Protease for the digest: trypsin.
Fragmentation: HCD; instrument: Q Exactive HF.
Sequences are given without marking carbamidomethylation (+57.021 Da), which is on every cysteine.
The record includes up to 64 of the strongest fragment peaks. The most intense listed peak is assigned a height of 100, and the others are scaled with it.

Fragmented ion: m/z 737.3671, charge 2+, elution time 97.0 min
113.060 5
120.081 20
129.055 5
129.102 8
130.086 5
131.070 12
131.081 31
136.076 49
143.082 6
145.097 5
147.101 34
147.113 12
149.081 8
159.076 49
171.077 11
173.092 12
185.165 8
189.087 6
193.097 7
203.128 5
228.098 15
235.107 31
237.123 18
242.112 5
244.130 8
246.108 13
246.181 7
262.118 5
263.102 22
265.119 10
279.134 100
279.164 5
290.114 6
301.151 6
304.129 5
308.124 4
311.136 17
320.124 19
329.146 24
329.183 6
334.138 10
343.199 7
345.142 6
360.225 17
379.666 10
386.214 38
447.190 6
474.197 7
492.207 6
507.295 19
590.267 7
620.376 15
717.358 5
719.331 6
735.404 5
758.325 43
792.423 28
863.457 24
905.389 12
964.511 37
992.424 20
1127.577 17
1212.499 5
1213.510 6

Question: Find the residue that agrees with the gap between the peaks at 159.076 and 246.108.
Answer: Subtraction gives 87.032, which matches the residue mass of serine (S) (87.032).

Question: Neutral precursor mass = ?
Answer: Mass (neutral) 1472.720 Da, computed as (m/z − 1.00728) × 2.

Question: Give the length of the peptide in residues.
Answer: 14 residues long.

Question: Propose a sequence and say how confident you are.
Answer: SASTYTAGDIFNVK
ID confidence: 0.99

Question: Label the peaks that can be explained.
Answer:
| m/z | ion |
|---|---|
| 147.113 | y1 |
| 246.181 | y2 |
| 360.225 | y3 |
| 507.295 | y4 |
| 620.376 | y5 |
| 735.404 | y6 |
| 792.423 | y7 |
| 863.457 | y8 |
| 964.511 | y9 |
| 1127.577 | y10 |
| 159.076 | b2 |
| 246.108 | b3 |
| 129.102 | y1-H2O |
| 130.086 | y1-NH3 |
| 343.199 | y3-NH3 |
| 228.098 | b3-H2O |
| 329.146 | b4-H2O |
| 492.207 | b5-H2O |
| 131.081 | a2 |
| 145.097 | int TA-CO |
| 171.077 | int ST-H2O |
| 173.092 | int TA |
| 189.087 | int ST |
| 237.123 | int TY-CO |
| 262.118 | int FN |
| 265.119 | int TY |
| 345.142 | int TAGD |
| 120.081 | imm(F) |
| 136.076 | imm(Y) |

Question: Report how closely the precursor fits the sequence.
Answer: The computed m/z is 737.3646; the error is therefore +3.3 ppm.

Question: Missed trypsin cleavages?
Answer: Zero missed sites.